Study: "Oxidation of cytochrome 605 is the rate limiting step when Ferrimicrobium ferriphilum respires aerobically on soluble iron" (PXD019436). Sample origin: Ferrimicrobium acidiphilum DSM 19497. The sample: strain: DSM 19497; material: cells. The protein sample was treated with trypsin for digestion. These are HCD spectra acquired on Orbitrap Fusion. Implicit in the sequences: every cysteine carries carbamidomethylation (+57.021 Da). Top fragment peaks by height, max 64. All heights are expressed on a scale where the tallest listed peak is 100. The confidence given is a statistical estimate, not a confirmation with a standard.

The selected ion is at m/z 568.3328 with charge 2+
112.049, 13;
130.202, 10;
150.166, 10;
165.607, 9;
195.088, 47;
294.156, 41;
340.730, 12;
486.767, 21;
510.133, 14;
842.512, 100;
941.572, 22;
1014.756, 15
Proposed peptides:
1. GHVPTSVLVAR | 0.60
Fragment matches: 195.088 (b2) | 294.156 (b3) | 842.512 (y8) | 941.572 (y9)